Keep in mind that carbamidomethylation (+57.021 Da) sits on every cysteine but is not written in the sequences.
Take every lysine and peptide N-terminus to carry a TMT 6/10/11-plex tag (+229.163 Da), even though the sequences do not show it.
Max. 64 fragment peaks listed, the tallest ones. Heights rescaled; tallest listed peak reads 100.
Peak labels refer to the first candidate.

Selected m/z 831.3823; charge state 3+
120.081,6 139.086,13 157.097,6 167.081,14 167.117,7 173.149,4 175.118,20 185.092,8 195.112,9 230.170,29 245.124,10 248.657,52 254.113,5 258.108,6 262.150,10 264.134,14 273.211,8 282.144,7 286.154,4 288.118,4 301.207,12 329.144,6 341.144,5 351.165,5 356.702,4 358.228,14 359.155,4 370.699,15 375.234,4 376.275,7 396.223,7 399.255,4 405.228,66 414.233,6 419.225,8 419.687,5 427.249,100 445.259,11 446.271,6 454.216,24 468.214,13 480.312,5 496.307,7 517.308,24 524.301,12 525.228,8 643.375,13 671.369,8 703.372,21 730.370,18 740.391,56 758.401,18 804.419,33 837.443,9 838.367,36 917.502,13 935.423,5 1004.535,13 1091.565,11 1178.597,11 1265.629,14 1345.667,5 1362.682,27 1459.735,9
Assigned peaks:
* 175.118 = y1 +R
* 262.150 = y2 +S
* 375.234 = y3 +I
* 446.271 = y4 +A
* 517.308 = y5 +A
* 703.372 = y7 +GE
* 804.419 = y8 +T
* 917.502 = y9 +L
* 1004.535 = y10 +S
* 1091.565 = y11 +S
* 1178.597 = y12 +S
* 1265.629 = y13 +S
* 1362.682 = y14 +P
* 1459.735 = y15 +P
* 730.370 = y15++
* 301.207 = b1 +A
* 358.228 = b2 +G
* 525.228 = b3 +S(ph)
* 245.124 = y2-NH3
* 1345.667 = y14-NH3
* 427.249 = b3-H3PO4
* 524.301 = b4-H3PO4
* 671.369 = b5-H3PO4
* 838.367 = b6-H3PO4
* 935.423 = b7-H3PO4
* 273.211 = a1
* 157.097 = internal-PS-CO
* 167.081 = internal-PS-H2O
* 167.117 = internal-PP-CO
* 185.092 = internal-PS
* 195.112 = internal-PP
* 258.108 = internal-GEA
* 264.134 = internal-PPS-H2O
* 282.144 = internal-PPS
* 288.118 = internal-TGE
* 329.144 = internal-GEAA
* 359.155 = internal-PSSS
* 120.081 = immonium F
* 230.170 = intact tag
Peptide: AGS(ph)PFS(ph)PPPSSSSLTGEAAISR [confident, 99%]
Calculated mass: 2491.1236 Da; Error: +0.6 ppm; Bond coverage: 17 of 21; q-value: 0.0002; Source protein: PDZ and LIM domain protein 2 (PDLIM2, Q96JY6); Position in protein: 132-153; Order not shown by the fragments: P4-P7, G16-E17

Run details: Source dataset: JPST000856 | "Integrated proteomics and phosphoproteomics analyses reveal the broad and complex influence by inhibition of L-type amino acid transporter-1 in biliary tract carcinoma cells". The sample was taken from Homo sapiens. Recorded for this sample: strain: HuCCT1; material: biliary tract cancer cells; extract: IMAC phosphopeptide enrichment. Enzymatic digestion was performed using trypsin. The spectra were recorded on Q Exactive.